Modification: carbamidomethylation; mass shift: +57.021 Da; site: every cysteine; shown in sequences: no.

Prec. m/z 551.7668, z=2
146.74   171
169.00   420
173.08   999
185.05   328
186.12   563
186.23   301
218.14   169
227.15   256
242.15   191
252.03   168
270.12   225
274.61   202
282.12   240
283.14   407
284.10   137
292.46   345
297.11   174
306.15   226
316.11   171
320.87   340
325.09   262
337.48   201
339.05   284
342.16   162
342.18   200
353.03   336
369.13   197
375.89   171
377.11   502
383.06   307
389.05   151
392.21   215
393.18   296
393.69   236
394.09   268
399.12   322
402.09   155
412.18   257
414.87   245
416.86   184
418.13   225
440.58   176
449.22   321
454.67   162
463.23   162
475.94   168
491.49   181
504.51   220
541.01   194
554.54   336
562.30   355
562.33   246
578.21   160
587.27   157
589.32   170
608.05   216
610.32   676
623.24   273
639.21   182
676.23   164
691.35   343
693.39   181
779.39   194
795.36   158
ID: YFTELGSSAK
How sure: fairly confident, 90%
Alternatives: none close
PTMs: none
Molecular formula: C50H75N11O17
Error: -13.8 ppm
Stretches of unproven order: Y1-T3, A9-K10
Annotated peaks: 218.14 = y2, 392.21 = y4, 449.22 = y5, 562.33 = y6, 691.35 = y7, 412.18 = b3, 283.14 = a2

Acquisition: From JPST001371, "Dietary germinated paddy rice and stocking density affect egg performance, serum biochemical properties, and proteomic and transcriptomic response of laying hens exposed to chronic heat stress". organism=Gallus gallus. Sample details: strain: Hy-line Brown; material: serum; heat stress: chronic cyclic 27-35 °C; method: nanoLC-MS/MS Q-TOF positive mode. Enzymatic digestion was performed using trypsin.